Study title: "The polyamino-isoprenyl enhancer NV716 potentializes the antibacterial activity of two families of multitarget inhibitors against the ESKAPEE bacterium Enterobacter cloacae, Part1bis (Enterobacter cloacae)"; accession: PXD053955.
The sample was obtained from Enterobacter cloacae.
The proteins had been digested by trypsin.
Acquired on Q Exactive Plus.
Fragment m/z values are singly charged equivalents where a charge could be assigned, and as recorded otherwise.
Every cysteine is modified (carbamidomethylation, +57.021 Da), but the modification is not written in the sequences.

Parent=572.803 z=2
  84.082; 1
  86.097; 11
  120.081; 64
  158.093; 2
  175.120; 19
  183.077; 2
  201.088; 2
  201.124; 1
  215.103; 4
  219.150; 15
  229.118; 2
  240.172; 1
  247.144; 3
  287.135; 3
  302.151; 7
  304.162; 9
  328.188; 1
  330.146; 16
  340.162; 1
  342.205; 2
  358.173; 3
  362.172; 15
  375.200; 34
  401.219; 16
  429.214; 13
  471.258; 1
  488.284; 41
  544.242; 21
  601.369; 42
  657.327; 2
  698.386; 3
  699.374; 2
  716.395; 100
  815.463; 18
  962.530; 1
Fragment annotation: 175.120 = y1, 304.162 = y2, 375.200 = y3, 488.284 = y4, 601.369 = y5, 716.395 = y6, 815.463 = y7, 962.530 = y8, 183.077 = b2, 330.146 = b3, 429.214 = b4, 544.242 = b5, 657.327 = b6, 158.093 = y1-NH3, 287.135 = y2-NH3, 358.173 = y3-NH3, 471.258 = y4-NH3, 698.386 = y6-H2O, 699.374 = y6-NH3, 302.151 = a3, 401.219 = a4, 201.088 = internal-AE, 201.124 = internal-DL-CO, 215.103 = internal-VD, 219.150 = internal-FV-CO, 229.118 = internal-DL, 247.144 = internal-FV, 328.188 = internal-VDL, 342.205 = internal-DLL, 362.172 = internal-FVD, 86.097 = immonium L/I, 120.081 = immonium F
Top hit: [Gln->pyro-Glu]-QAFVDLLAER - 99%
Molecular formula: C52H81N13O16 | Calculated monoisotopic mass: 1143.5924 Da | Protein: Pyrimidine-specific ribonucleoside hydrolase RihA (rihA, A0A7H8UMV0) | Taxon: Enterobacter cloacae | Precursor neutral mass: 1143.591 Da | Residues whose order the peaks leave open: Q1-A2